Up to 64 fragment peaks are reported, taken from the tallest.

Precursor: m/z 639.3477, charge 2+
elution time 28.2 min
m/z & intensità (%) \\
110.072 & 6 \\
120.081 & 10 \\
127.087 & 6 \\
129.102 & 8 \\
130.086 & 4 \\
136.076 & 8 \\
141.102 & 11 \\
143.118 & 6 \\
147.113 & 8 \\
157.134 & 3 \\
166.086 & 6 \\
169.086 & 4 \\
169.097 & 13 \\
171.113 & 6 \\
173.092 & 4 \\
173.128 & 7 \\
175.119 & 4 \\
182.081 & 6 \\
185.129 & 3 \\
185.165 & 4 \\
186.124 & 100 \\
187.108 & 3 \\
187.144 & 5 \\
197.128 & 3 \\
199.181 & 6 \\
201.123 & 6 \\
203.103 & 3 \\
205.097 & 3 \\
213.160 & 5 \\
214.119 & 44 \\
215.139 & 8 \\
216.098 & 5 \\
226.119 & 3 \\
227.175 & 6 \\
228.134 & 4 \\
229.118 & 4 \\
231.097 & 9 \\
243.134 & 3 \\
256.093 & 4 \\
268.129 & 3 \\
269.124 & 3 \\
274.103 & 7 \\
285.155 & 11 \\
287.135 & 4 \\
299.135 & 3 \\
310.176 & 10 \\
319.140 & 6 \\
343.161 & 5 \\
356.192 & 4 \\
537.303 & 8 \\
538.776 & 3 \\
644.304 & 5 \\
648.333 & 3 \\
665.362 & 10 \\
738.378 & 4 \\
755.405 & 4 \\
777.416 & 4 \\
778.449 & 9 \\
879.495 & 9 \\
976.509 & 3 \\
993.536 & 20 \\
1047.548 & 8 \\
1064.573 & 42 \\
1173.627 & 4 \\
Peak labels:
147.113,y1 +K
310.176,y2 +Y
537.303,y4 +NI
665.362,y5 +Q
778.449,y6 +L
879.495,y7 +T
993.536,y8 +N
1064.573,y9 +A
214.119,b2 +NV
285.155,b3 +A
129.102,y1-H2O
130.086,y1-NH3
648.333,y5-NH3
976.509,y8-NH3
1047.548,y9-NH3
268.129,b3-NH3
186.124,a2
143.118,int. VA-CO
171.113,int. VA
187.144,int. TL-CO
197.128,int. TL-H2O
215.139,int. TL
216.098,int. NT
228.134,int. NI
269.124,int. ANT-H2O
287.135,int. ANT
356.192,int. LQN
136.076,imm Y
Best match: NVANTLQNIYK
P(correct): 99%
Modifications: none | Chemical formula: C56H92N16O18 | Precursor error: +2.6 ppm | Bonds covered: 8 of 10 | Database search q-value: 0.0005 | Order not shown by the fragments: N1-V2, N8-I9

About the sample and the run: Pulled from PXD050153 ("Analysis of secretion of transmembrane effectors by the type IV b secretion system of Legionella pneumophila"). Biological source: Legionella pneumophila. The digestion used trypsin. The fragmentation method was HCD, and the measurements were made on Q Exactive.